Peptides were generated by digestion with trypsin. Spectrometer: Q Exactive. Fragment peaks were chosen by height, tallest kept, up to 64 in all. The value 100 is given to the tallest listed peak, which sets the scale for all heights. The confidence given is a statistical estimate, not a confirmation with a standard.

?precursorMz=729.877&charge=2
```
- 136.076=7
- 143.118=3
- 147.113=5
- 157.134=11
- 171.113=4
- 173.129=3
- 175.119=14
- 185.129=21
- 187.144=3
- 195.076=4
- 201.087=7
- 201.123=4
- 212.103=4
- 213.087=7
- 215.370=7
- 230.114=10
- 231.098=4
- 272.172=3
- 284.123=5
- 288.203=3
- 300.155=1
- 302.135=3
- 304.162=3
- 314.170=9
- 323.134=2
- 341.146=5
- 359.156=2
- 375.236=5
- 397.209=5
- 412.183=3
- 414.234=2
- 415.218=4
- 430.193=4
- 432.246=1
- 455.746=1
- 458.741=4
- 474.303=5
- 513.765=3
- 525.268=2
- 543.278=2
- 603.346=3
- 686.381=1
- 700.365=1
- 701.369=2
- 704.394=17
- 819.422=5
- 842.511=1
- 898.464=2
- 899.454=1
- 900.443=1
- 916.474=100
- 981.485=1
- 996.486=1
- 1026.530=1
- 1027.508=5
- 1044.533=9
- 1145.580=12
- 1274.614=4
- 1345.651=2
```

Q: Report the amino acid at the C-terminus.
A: R, arginine.

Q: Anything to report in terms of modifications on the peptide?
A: None to report.

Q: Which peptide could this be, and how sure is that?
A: IAETQPDTEVSLR
Estimated confidence: very strong, 99%
Alternative assignments: none in contention

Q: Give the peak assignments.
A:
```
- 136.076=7 [?]
- 143.118=3 [?]
- 147.113=5 [?]
- 157.134=11 [a2]
- 171.113=4 [?]
- 173.129=3 [internal SL-CO]
- 175.119=14 [y1]
- 185.129=21 [b2]
- 187.144=3 [?]
- 195.076=4 [?]
- 201.087=7 [internal AE]
- 201.123=4 [internal SL]
- 212.103=4 [internal TQ-H2O]
- 213.087=7 [internal PD]
- 215.370=7 [?]
- 230.114=10 [internal TQ]
- 231.098=4 [internal ET]
- 272.172=3 [?]
- 284.123=5 [internal AET-H2O]
- 288.203=3 [y2]
- 300.155=1 [?]
- 302.135=3 [internal AET]
- 304.162=3 [?]
- 314.170=9 [b3]
- 323.134=2 [?]
- 341.146=5 [internal QPD]
- 359.156=2 [internal ETQ]
- 375.236=5 [y3]
- 397.209=5 [b4-H2O]
- 412.183=3 [?]
- 414.234=2 [?]
- 415.218=4 [b4]
- 430.193=4 [internal AETQ]
- 432.246=1 [?]
- 455.746=1 [?]
- 458.741=4 [y8(2+)]
- 474.303=5 [y4]
- 513.765=3 [y9-H2O(2+)]
- 525.268=2 [b5-H2O]
- 543.278=2 [b5]
- 603.346=3 [y5]
- 686.381=1 [y6-H2O]
- 700.365=1 [?]
- 701.369=2 [?]
- 704.394=17 [y6]
- 819.422=5 [y7]
- 842.511=1 [?]
- 898.464=2 [y8-H2O]
- 899.454=1 [y8-NH3]
- 900.443=1 [?]
- 916.474=100 [y8]
- 981.485=1 [?]
- 996.486=1 [?]
- 1026.530=1 [y9-H2O]
- 1027.508=5 [y9-NH3]
- 1044.533=9 [y9]
- 1145.580=12 [y10]
- 1274.614=4 [y11]
- 1345.651=2 [y12]
```

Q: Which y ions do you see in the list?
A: y1, y2, y3, y4, y5, y6, y7, y8, y9, y10, y11 and y12.

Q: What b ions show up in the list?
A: b2, b3, b4 and b5.

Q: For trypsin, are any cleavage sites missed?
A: No missed sites.